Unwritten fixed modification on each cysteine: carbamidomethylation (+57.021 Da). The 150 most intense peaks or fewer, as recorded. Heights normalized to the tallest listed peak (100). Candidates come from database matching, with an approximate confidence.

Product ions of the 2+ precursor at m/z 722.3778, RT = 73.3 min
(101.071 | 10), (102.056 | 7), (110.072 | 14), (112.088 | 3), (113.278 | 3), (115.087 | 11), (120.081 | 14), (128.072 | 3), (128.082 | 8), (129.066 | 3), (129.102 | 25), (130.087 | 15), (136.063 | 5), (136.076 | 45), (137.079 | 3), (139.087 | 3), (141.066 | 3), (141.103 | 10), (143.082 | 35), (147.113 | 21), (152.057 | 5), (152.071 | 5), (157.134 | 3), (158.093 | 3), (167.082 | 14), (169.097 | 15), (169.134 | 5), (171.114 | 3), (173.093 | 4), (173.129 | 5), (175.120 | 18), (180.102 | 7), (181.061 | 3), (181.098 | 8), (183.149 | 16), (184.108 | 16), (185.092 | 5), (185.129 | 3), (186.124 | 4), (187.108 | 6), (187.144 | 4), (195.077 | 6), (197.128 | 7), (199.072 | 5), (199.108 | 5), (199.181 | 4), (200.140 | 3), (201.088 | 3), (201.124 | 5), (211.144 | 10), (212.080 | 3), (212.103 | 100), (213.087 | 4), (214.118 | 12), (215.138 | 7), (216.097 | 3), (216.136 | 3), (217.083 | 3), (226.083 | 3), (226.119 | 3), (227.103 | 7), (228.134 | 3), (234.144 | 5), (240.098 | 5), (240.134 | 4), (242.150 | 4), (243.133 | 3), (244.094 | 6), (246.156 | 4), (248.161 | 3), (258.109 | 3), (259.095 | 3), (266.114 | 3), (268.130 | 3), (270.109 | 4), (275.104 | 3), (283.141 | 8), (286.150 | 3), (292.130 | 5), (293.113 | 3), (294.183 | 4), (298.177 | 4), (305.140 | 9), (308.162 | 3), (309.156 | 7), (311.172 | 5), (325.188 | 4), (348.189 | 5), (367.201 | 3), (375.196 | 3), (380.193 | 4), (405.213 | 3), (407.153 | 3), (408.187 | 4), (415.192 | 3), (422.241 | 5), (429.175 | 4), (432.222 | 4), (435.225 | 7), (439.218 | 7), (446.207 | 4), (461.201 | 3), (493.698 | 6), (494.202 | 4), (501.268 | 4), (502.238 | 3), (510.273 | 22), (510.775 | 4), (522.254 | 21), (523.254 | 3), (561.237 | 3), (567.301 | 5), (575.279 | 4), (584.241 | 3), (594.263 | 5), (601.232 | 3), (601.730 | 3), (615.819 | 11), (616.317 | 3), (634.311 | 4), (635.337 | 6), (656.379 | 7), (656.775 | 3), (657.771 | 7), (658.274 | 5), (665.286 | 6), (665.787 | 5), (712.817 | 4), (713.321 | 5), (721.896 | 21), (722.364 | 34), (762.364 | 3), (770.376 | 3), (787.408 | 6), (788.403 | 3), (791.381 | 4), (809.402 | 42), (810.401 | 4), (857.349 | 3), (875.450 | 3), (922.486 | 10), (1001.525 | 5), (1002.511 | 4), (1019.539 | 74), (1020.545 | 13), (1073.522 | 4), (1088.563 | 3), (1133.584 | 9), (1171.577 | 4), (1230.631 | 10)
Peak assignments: y1 = 147.113, y2 = 234.144, y3 = 348.189, y4 = 435.225, y5 = 522.254, y6 = 635.337, y10 = 1019.539, y10(2+) = 510.273, y11 = 1133.584, y11(2+) = 567.301, y12 = 1230.631, y12(2+) = 615.819, b2 = 143.082, b3 = 214.118, b4 = 311.172, y1-18 = 129.102, y1-17 = 130.087, y2-18 = 216.136, y8-18 = 791.381, y10-18 = 1001.525, y10-17 = 1002.511, y10-18(2+) = 501.268, b5-17 = 408.187, a2 = 115.087, a3 = 186.124, internal-AAP = 240.134, internal-APN = 283.141, internal-PIS = 298.177, internal-PNP = 309.156, internal-NPI = 325.188, internal-APNP = 380.193, internal-PNPI = 422.241, y10(2+) 13C = 510.775, y5 13C = 523.254, y12(2+) 13C = 616.317, y10 13C = 1020.545
Likeliest peptide: AAAPNPISSISSNSK
Conf.: 99%
Other contenders: n/a
Modified residues: none
Molecular formula: C60H102N18O23
Calculated mass: 1442.7365 Da
Error: +3.1 ppm
Bond coverage: 10 of 14
Species: Caenorhabditis elegans

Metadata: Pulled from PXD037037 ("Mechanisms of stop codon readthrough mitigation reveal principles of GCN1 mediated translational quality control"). Species in the dataset: Caenorhabditis elegans and Homo sapiens. The enzyme used for digestion was trypsin. Mass spectrometer: Q Exactive HF. Fragmentation method: HCD.